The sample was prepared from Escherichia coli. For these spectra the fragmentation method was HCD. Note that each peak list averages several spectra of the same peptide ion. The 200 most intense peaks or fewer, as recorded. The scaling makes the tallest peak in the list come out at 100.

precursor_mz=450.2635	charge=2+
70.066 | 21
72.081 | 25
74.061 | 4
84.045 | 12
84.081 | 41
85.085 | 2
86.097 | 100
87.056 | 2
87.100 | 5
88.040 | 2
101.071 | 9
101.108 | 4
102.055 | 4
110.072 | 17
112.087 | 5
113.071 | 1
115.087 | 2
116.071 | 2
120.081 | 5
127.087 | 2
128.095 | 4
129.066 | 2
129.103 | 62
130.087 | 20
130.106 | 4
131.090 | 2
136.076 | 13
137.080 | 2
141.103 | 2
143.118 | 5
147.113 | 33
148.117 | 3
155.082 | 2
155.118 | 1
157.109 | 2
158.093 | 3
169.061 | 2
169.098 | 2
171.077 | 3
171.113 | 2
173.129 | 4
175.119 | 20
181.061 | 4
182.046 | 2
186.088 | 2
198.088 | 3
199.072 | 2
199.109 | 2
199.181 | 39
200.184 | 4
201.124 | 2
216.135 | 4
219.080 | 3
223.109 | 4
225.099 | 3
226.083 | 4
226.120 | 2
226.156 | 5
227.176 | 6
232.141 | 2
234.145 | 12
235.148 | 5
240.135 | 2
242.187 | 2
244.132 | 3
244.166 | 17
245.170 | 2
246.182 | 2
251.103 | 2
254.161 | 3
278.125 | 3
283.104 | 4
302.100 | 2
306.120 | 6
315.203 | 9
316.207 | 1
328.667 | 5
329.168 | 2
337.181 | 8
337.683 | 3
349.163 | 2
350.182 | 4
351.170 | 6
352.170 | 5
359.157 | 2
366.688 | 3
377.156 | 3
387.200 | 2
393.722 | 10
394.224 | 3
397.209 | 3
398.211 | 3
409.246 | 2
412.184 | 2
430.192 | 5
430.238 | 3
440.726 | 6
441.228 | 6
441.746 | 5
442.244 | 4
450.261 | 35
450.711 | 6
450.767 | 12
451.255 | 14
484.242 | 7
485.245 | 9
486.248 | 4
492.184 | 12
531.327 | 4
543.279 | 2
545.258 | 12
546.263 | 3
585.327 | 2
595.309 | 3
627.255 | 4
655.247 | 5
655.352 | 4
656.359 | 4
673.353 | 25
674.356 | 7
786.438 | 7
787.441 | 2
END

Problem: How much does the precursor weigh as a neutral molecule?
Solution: 898.512 Da, i.e. (m/z − 1.00728) × 2.

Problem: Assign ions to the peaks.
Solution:
  70.066 imm. P
  84.081 imm. K-NH3
  85.085 imm. K-NH3 isotope
  86.097 imm. L/I
  87.100 imm. L/I isotope
  88.040 imm. D
  101.108 imm. K
  129.103 y1-H2O
  130.087 y1-NH3
  130.106 y1-H2O isotope
  131.090 y1-NH3 isotope
  141.103 internal AP-CO
  147.113 y1
  148.117 y1 isotope
  169.098 internal AP
  199.181 a2
  200.184 a2 isotope
  216.135 internal KD-CO
  226.156 y2-H2O
  227.176 b2
  242.187 internal LK
  244.132 internal KD
  244.166 y2
  245.170 y2 isotope
  302.100 internal DDA
  315.203 y3
  316.207 y3 isotope
  328.667 y6-NH3(2+)
  329.168 y6-NH3(2+) isotope
  337.181 y6(2+)
  337.683 y6(2+) isotope
  359.157 internal KDD
  393.722 y7(2+)
  394.224 y7(2+) isotope
  430.192 internal KDDA
  450.261 p(2+)
  450.767 p(2+) isotope
  545.258 y5
  546.263 y5 isotope
  585.327 b5
  656.359 b6
  673.353 y6
  674.356 y6 isotope
  786.438 y7
  787.441 y7 isotope

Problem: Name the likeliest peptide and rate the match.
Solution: LLKDDAPK - 99%

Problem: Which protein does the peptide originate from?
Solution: L-cystine transporter TcyP (tcyP, P77529), residues 204 to 211.

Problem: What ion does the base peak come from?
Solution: m/z 86.097 is assigned as imm. L/I, that is, the immonium ion of leucine or isoleucine.

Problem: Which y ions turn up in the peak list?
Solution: y1, y2, y3, y5, y6 and y7.

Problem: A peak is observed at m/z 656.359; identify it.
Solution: m/z 656.359 is due to b6, that is, the first 6 residues (LLKDDA), charge 1+.